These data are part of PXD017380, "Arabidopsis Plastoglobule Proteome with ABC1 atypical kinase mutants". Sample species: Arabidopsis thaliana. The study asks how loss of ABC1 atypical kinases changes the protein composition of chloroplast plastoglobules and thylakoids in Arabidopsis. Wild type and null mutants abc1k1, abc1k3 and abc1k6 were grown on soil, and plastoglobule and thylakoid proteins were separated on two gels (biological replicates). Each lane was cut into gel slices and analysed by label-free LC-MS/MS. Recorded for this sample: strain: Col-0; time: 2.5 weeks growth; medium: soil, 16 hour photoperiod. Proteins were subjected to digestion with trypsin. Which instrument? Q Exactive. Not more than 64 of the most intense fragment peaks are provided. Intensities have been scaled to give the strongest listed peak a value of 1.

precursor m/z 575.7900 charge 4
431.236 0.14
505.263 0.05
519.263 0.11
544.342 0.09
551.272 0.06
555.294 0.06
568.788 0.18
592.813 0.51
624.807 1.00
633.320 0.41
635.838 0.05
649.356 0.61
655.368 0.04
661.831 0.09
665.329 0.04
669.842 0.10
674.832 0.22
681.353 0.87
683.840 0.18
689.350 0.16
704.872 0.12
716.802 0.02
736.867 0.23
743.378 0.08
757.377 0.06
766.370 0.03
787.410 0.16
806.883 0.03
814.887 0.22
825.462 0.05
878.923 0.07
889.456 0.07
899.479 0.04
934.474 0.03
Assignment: RHSGRPGGMTVETFDQLQQR
Reliability: strong, 90%
Molecular formula: C95H154N34O31S; Share of listed intensity explained: 46%; Cleavages seen: 8 of 19; Source protein: Large ribosomal subunit protein uL13c (RPL13, Q9SYL9); Position in protein: 166-185; Organism: Arabidopsis thaliana; Neutral mass: 2299.131 Da
Peak assignments: 431.24 y3, 787.41 y6, 934.47 y7, 519.26 b10++, 568.79 b11++, 633.32 b12++, 683.84 b13++, 757.38 b14++, 814.89 b15++, 878.92 b16++, 655.37 y5-NH3, 624.81 b12-NH3++, 674.83 b13-H2O++